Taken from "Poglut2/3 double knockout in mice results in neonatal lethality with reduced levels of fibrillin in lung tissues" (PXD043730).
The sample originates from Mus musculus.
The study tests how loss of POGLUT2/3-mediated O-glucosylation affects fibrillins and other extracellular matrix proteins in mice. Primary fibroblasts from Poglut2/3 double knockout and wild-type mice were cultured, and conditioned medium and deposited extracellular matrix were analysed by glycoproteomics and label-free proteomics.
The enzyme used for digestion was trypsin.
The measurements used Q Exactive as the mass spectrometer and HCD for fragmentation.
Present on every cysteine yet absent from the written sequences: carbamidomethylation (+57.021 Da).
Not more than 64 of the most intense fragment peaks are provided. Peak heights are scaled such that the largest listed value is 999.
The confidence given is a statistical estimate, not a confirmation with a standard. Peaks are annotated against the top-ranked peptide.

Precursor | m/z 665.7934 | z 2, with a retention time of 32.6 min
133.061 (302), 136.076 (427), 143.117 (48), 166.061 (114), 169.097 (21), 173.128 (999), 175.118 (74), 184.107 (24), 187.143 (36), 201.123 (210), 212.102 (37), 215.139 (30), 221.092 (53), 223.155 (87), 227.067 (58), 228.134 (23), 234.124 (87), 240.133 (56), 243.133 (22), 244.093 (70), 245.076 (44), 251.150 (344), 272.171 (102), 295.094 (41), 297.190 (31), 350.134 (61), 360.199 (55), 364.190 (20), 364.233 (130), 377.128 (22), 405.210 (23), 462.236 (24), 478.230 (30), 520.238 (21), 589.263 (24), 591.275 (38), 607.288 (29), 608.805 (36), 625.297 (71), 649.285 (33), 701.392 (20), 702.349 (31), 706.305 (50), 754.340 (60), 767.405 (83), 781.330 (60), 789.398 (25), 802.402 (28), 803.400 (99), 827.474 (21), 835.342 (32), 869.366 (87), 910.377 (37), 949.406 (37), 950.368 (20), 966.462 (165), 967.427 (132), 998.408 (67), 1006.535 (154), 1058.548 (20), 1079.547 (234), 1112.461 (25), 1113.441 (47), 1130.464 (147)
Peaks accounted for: 133.061 [y1+ +N]; 377.128 [y3+ +DE]; 781.330 [y6+ +KFE]; 910.377 [y7+ +E]; 1130.464 [y9+ +YG]; 201.123 [b2+ +SI]; 364.190 [b3+ +Y]; 244.093 [y2-H2O+]; 245.076 [y2-NH3+]; 950.368 [y8-NH3+]; 1112.461 [y9-H2O+]; 1113.441 [y9-NH3+]; 173.128 [a2+]; 221.092 [int YG]; 350.134 [int YGE]; 405.210 [int EKF]; 462.236 [int GEKF]; 478.230 [int YGEK]; 520.238 [int KFED]; 136.076 [imm. Y]
Leading candidate: SIYGEKFEDEN (0.99)
Modified residues: none
Molecular formula: C58H83N13O23
Error: -0.2 ppm
Intensity explained: 47%
Cleavages seen: 6 of 10
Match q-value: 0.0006
Neutral mass: 1329.572 Da